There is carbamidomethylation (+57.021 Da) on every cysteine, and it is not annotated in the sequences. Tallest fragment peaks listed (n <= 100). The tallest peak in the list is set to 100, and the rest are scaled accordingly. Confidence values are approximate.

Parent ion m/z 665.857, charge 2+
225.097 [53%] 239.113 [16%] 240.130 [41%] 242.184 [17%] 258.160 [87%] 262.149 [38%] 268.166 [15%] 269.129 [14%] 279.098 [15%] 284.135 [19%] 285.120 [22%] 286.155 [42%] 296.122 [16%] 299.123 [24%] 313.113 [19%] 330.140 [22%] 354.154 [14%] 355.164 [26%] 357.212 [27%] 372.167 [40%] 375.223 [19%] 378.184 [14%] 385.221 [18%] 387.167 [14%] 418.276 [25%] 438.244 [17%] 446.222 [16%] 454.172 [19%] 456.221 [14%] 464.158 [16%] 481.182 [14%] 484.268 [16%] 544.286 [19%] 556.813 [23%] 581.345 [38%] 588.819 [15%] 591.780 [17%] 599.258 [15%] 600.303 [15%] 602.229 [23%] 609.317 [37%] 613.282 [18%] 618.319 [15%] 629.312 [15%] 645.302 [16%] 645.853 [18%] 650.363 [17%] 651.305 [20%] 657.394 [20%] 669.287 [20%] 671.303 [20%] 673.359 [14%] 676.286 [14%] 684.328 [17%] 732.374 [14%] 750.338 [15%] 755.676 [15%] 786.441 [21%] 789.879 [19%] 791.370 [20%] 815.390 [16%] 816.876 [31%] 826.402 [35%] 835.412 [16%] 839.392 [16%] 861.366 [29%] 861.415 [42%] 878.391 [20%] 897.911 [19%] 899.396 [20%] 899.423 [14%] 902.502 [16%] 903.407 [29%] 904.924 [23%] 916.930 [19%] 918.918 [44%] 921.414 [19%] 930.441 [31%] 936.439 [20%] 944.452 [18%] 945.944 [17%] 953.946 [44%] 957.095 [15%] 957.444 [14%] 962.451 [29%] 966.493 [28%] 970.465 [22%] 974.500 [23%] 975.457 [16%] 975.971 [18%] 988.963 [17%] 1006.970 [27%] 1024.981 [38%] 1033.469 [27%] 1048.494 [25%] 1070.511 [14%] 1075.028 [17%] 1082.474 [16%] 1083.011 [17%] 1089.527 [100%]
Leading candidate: LKDLEDELLDK (confidence 0.90)
Modified residues: none | Monoisotopic mass: 1329.7028 Da | Intensity explained: 13% | Source protein: Sister-chromatid cohesion protein 3 (SCC3, O82265) | Protein positions: 633-643 | Species: Arabidopsis thaliana | Measured neutral mass: 1329.699 Da | Order not shown by the fragments: D6-L8, L9-K11
Peak annotations:
- y3, 375.223
- y6, 732.374
- y7, 861.415
- y8, 974.500
- y9, 1089.527
- y10 2+, 609.317
- b2, 242.184
- b3, 357.212
- y10-H2O 2+, 600.303

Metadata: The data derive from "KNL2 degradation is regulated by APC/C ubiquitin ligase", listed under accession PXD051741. The sample was prepared from Arabidopsis thaliana. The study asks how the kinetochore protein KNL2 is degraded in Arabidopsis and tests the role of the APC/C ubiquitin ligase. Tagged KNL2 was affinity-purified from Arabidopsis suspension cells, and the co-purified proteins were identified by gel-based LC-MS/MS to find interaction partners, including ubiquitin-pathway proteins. Sample conditions: extract: IgG bead affinity purification, in-gel tryptic digest. The digestion used trypsin. Instrument for these spectra: maXis.